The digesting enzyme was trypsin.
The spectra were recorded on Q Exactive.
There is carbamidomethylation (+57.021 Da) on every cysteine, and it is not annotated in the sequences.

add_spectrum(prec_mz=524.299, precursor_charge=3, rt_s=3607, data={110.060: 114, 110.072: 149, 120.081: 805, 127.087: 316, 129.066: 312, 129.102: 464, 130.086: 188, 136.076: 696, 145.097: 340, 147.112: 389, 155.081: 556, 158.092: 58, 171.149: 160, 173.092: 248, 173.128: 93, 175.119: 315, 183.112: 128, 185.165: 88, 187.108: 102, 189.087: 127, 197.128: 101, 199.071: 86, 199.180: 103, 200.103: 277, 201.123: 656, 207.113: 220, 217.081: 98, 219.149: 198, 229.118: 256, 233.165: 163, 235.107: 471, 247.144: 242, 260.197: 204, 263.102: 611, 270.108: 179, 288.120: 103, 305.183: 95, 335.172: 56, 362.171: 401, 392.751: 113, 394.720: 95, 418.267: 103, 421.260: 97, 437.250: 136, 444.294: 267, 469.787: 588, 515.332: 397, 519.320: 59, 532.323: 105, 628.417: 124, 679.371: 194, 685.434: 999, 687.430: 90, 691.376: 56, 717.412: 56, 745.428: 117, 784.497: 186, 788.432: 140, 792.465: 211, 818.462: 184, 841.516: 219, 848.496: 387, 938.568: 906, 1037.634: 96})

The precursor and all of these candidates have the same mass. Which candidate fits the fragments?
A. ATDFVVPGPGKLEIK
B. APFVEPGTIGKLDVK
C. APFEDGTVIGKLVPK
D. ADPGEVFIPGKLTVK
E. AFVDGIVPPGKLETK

Candidate A, ATDFVVPGPGKLEIK.

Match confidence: 99%
Identified fragments:
120.081: imm(F)
129.102: y1-H2O+
130.086: y1-NH3+
145.097: a2+
147.112: y1+
155.081: b2-H2O+
173.092: b2+
260.197: y2+
270.108: b3-H2O+
288.120: b3+
362.171: int(DFV)
392.751: y7++
421.260: y8++
437.250: int(PGPGK)
469.787: y9++
519.320: y10++
784.497: y7+
841.516: y8+
938.568: y9+
1037.634: y10+